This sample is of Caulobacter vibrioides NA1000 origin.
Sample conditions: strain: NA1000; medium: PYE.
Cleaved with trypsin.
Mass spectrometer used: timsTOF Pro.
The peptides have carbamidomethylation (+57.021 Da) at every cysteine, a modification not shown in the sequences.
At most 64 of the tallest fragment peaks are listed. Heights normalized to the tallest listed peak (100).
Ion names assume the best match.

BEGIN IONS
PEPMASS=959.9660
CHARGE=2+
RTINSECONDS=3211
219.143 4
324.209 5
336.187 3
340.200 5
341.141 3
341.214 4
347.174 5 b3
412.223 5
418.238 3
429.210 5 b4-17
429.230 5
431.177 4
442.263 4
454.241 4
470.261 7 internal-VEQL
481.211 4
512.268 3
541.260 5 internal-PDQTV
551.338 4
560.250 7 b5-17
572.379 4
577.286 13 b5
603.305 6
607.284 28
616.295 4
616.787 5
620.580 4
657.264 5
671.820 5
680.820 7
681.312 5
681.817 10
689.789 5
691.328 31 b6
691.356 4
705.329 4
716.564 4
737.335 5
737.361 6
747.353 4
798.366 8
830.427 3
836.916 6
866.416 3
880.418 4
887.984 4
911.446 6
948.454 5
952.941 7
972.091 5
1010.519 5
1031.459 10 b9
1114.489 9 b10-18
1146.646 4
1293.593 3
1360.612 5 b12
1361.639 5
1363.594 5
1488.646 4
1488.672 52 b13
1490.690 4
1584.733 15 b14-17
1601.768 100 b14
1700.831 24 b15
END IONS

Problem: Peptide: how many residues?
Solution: The peptide is 17 residues long.

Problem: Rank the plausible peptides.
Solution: QAFVMNPDQTVEQLVAE
How sure: high, 98%

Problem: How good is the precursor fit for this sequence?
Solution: Expected m/z 959.9644; deviation +1.7 ppm.

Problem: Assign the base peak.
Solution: Ion b14 is the peak at m/z 1601.768: the first 14 residues (QAFVMNPDQTVEQL), charge 1+.

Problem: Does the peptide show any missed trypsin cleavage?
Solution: No site was missed.

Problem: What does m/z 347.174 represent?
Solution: m/z 347.174 is identified as b3, representing the first 3 residues (QAF), charge 1+.